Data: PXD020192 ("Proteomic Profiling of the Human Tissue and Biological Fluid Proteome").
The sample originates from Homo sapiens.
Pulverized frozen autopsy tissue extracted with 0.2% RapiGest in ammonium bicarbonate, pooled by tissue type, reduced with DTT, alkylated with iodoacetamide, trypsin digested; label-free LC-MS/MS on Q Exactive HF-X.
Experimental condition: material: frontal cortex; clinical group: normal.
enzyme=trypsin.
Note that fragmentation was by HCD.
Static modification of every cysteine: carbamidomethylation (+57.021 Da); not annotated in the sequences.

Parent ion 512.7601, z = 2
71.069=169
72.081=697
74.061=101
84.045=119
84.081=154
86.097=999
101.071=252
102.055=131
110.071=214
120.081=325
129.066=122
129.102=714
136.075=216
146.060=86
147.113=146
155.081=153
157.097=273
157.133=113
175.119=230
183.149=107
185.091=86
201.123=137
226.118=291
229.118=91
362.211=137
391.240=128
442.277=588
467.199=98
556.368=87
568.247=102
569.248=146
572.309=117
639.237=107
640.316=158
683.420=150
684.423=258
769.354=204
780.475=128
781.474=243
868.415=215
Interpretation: GVVECSFVK, fair, 80%
Observed mass: 1023.506 Da
Identified fragments:
71.069=169 = ?
72.081=697 = imm(V)
74.061=101 = ?
84.045=119 = imm(E-H2O)
84.081=154 = imm(K-NH3)
86.097=999 = ?
101.071=252 = ?
102.055=131 = imm(E)
110.071=214 = ?
120.081=325 = imm(F)
129.066=122 = ?
129.102=714 = a2
136.075=216 = ?
146.060=86 = ?
147.113=146 = y1
155.081=153 = ?
157.097=273 = b2
157.133=113 = ?
175.119=230 = ?
183.149=107 = ?
185.091=86 = ?
201.123=137 = ?
226.118=291 = ?
229.118=91 = ?
362.211=137 = ?
391.240=128 = ?
442.277=588 = ?
467.199=98 = ?
556.368=87 = ?
568.247=102 = ?
569.248=146 = ?
572.309=117 = ?
639.237=107 = ?
640.316=158 = y5
683.420=150 = ?
684.423=258 = ?
769.354=204 = y6
780.475=128 = ?
781.474=243 = ?
868.415=215 = y7